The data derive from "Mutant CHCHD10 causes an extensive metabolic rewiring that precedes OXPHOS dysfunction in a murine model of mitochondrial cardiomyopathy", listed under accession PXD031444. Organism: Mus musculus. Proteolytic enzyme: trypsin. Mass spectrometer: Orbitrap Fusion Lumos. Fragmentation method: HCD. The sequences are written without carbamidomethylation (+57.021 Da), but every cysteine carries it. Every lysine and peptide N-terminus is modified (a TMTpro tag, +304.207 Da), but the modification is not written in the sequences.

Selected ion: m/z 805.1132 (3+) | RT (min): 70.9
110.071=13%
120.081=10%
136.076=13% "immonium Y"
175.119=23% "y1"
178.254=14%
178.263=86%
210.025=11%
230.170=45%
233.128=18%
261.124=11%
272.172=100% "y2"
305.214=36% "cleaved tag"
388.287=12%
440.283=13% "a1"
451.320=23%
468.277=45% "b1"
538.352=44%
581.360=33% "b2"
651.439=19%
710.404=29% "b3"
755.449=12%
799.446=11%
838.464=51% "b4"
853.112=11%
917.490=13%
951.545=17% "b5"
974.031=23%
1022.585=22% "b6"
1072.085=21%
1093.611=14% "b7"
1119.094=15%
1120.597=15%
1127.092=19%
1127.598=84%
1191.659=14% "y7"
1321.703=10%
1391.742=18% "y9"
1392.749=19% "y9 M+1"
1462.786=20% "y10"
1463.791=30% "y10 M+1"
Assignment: YLEQLAAETQEKEPR, 0.99
Calculated mass: 2412.3146 Da; Cleavages seen: 10 of 14; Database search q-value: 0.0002; Order not shown by the fragments: T9-E13